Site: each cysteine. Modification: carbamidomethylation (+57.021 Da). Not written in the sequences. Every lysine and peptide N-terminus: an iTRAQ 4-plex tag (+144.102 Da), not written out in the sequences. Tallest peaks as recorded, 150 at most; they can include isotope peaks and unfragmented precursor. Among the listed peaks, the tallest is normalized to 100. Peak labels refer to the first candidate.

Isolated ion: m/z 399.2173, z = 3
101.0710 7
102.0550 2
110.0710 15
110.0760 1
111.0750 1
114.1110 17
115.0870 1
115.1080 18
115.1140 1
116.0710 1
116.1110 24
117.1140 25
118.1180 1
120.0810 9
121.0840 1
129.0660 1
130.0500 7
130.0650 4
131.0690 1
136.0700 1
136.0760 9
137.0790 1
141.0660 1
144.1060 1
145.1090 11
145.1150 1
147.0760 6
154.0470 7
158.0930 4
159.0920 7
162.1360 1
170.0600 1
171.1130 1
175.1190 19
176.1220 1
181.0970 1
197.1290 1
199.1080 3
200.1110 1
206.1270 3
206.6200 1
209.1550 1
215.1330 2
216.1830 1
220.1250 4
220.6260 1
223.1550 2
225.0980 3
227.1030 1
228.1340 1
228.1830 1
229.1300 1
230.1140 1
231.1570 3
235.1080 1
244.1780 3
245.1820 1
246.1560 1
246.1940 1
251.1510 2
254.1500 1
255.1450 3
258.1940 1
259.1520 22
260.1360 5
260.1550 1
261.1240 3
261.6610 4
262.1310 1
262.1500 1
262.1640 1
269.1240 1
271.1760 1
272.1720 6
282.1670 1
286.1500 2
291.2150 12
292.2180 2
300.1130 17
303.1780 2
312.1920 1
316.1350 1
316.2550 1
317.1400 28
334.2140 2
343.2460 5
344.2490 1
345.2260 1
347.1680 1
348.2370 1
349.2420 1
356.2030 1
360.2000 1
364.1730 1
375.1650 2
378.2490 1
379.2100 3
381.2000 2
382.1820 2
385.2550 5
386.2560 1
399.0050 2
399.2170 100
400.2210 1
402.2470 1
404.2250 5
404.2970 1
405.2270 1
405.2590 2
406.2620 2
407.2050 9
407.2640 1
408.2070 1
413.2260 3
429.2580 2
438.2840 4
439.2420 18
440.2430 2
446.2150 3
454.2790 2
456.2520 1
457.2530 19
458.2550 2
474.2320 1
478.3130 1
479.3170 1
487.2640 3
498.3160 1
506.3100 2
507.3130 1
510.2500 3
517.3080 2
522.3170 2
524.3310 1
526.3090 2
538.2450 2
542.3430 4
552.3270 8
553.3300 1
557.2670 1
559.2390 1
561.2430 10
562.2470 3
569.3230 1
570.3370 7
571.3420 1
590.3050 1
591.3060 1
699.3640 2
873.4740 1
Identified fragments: immonium H 110.0710, immonium H iso1 111.0750, reporter ion 114.1110, reporter ion 115.1080, reporter ion 115.1140, reporter ion 116.1110, reporter ion 117.1140, reporter ion iso1 118.1180, tag ion 145.1090, y1-NH3 158.0930, immonium W 159.0920, y1 175.1190, y1 iso1 176.1220, y2-NH3 255.1450, y4²⁺ 261.6610, y4²⁺ iso1 262.1640, y2 272.1720, y3 385.2550, y3 iso1 386.2560, p³⁺ 399.2170, b2 446.2150, y4 522.3170, b3 561.2430, b3 iso1 562.2470
Proposed sequence: WDDIHLPR
Confidence: 99%
Other candidates: none in contention
Mods: only the fixed ones
Chemical formula: C52[13C]3H82N15[15N]O14
Error: +2.8 ppm
Share of listed intensity explained: 44%
Bonds covered: 6 of 7
Protein: Sperm-associated microtubule inner protein 10 (Spmip10, Q9D9I1)
Residues: 37-44
Residues whose order the peaks leave open: W1-D2

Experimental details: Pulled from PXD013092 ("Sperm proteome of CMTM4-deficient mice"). The sample was prepared from Mus musculus. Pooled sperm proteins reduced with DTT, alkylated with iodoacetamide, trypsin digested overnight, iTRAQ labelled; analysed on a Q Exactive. The sample: material: sperm; itraq mix: Cmtm4 knockout and wild type. Digestion of the proteins employed trypsin. Instrument used: Q Exactive.